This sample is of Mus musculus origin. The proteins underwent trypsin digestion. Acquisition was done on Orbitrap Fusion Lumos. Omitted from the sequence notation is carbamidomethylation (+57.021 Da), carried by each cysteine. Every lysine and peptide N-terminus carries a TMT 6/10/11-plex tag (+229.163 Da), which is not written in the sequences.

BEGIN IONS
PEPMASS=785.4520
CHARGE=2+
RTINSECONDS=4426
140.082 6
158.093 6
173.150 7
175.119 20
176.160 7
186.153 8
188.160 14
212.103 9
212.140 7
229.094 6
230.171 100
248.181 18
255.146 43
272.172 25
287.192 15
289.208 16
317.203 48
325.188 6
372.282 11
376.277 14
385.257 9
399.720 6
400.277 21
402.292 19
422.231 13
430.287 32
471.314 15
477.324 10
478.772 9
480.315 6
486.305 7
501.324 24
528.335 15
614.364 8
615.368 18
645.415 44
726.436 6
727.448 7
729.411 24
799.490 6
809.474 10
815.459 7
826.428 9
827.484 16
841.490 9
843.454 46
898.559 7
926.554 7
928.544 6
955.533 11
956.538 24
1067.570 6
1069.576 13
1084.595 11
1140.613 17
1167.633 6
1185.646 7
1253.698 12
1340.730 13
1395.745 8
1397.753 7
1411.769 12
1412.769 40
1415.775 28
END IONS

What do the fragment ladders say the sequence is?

With a charge of 2+, the precursor at m/z 785.4520 amounts to 1568.889 Da as a neutral molecule.

y series (read from the C-terminus; start 19.018, water plus a proton):
y1 175.119: +156.101 = R
y2 272.172: +97.053 = P
y3 385.257: +113.085 = L/I
y4 486.305: +101.048 = T
y5 614.364: +128.059 = Q
y6 727.448: +113.084 = L/I
y7 841.490: +114.042 = N
y8 955.533: +114.043 = N
y9 1069.576: +114.043 = N
y10 1140.613: +71.037 = A
y11 1253.698: +113.085 = L/I
Mass difference, last y ion to MH+: 316.20 = S with the terminal +229.16

The b ions, taken from the N-terminus, build up from a proton (1.007):
b1 317.203: +316.196 = S with the terminal +229.16
b2 430.287: +113.084 = L/I
b3 501.324: +71.037 = A
b4 615.368: +114.044 = N
b5 729.411: +114.043 = N
b6 843.454: +114.043 = N
b7 956.538: +113.084 = L/I
b8 1084.595: +128.057 = Q
b9 1185.646: +101.051 = T
What is left from the last b ion to MH+ less water: 366.24 = an unresolved gap

We match the spectrum to SLANNNLQTLPR, calculated mass 1568.884 Da. These steps cannot tell L from I.

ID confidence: near certain
Peak assignments:
y1	175.119
y2	272.172
y3	385.257
y4	486.305
y5	614.364
y6	727.448
y7	841.490
y8	955.533
y9	1069.576
y10	1140.613
y11	1253.698
b1	317.203
b2	430.287
b3	501.324
b4	615.368
b5	729.411
b6	843.454
b7	956.538
b8	1084.595
b9	1185.646
y1-NH3	158.093
y2-NH3	255.146
b6-NH3	826.428
b8-NH3	1067.570
b9-H2O	1167.633
a1	289.208
a2	402.292
a6	815.459
a7	928.544
internal NN	229.094
tag ion	230.171